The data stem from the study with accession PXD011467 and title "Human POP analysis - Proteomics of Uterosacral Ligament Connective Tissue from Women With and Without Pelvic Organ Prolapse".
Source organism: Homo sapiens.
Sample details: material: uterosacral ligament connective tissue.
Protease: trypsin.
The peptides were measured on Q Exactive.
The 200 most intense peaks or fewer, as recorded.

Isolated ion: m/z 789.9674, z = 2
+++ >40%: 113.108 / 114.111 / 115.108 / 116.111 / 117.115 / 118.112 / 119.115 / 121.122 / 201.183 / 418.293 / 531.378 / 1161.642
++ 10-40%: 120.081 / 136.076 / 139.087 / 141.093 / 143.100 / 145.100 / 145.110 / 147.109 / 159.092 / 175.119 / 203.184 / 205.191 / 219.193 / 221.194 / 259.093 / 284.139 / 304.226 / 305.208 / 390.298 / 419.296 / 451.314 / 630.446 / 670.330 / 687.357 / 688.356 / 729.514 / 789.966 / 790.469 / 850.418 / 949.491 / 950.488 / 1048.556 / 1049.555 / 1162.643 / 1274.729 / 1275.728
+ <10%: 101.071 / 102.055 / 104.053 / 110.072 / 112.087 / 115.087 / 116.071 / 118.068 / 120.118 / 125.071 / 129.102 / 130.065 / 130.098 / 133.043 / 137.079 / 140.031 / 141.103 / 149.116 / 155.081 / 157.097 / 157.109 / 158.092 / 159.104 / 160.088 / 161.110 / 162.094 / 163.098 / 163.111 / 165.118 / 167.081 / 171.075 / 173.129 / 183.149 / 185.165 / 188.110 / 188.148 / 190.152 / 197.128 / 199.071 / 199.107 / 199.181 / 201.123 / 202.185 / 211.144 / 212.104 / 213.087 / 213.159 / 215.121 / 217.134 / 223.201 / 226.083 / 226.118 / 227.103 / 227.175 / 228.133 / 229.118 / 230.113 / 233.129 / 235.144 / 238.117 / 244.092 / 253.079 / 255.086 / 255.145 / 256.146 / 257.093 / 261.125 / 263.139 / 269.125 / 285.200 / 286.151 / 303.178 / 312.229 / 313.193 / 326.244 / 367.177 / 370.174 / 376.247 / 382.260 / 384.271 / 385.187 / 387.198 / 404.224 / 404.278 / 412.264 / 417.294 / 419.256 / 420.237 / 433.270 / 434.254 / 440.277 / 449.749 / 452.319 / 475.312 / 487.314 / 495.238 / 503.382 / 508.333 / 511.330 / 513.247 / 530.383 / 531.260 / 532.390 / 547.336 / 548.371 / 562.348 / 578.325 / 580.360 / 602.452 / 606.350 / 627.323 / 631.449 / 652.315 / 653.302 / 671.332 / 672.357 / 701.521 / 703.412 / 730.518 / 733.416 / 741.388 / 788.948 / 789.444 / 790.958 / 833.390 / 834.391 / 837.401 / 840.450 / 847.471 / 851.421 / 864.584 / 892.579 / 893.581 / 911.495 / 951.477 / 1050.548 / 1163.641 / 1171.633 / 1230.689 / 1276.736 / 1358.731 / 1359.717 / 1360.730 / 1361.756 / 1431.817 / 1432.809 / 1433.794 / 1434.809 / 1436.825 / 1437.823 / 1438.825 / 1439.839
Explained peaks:
101.071,Q immonium
112.087,R-NH3 immonium
113.108,tag reporter
114.111,tag reporter
115.108,tag reporter
116.111,tag reporter
117.115,tag reporter
118.112,tag reporter
119.115,tag reporter
120.118,tag reporter
121.122,tag reporter
136.076,Y immonium
137.079,Y immonium iso1
157.109,y1-H2O
158.092,y1-NH3
159.092,W immonium
175.119,y1
185.165,internal-LV-CO
212.104,internal-TQ-H2O
213.159,internal-LV
230.113,internal-TQ
233.129,internal-YP-CO
235.144,internal-VY-CO
256.146,internal-PW-CO
261.125,internal-YP
263.139,internal-VY
284.139,internal-PW
286.151,y2-NH3
303.178,y2
312.229,internal-LVV
367.177,internal-PWT-H2O
385.187,internal-PWT
387.198,y3-NH3
390.298,a1
404.224,y3
418.293,b1
419.296,b1 iso1
503.382,a2
513.247,internal-PWTQ
531.378,b2
602.452,a3
630.446,b3
631.449,b3 iso1
670.330,y5-NH3
671.332,y5-NH3 iso1
687.357,y5
688.356,y5 iso1
701.521,a4
729.514,b4
730.518,b4 iso1
789.966,p 2+
790.469,p 2+ iso1
833.390,y6-NH3
834.391,y6-NH3 iso1
850.418,y6
851.421,y6 iso1
864.584,a5
892.579,b5
893.581,b5 iso1
949.491,y7
950.488,y7 iso1
1048.556,y8
1049.555,y8 iso1
1161.642,y9
1162.643,y9 iso1
1163.641,y9 iso2
Candidates, best first:
* (itraq8)-LLVVYPWTQR [confident]
PTMs: an iTRAQ 8-plex tag on the N-terminus | Elemental formula: C69[13C]7H119N18[15N]O17 | Theoretical neutral mass: 1577.9237 Da | Share of listed intensity explained: 62% | Cleavages seen: 8 of 9 | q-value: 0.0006 | Order not fixed by the main ion series: P6-W7